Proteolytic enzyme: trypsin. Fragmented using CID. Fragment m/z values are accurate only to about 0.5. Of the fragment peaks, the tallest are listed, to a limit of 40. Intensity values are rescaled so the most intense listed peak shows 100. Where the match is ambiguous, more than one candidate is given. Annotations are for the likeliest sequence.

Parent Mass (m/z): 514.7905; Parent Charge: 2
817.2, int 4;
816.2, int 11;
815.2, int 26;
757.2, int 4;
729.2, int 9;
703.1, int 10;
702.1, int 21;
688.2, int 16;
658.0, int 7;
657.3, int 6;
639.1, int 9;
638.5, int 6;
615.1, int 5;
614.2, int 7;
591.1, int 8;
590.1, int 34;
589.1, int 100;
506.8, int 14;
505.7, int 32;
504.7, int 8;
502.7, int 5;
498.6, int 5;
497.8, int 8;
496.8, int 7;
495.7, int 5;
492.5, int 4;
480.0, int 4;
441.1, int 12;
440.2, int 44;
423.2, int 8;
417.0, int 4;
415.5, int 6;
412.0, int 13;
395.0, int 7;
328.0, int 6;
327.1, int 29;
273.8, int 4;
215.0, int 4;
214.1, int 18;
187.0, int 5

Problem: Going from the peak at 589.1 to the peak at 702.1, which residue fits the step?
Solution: Taking the difference yields 113.0, in agreement with leucine or isoleucine (L/I), residue mass 113.1.

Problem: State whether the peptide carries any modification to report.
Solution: No, none.

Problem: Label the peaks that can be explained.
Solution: {"y5+": 589.1, "y6+ +L": 702.1, "y7+ +L": 815.2, "b2+ +VN": 214.1, "b3+ +L": 327.1, "b4+ +L": 440.2, "b6+ +PT": 638.5, "b4-NH3+": 423.2, "precursor-H2O++": 505.7, "b4+ isotope": 441.1, "y5+ isotope": 590.1, "y6+ isotope": 703.1, "y7+ isotope": 816.2}

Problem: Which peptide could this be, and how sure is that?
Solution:
1) VNLLPTSER, 0.99

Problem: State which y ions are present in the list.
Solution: y5, y6 and y7.

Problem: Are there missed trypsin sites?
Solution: None present.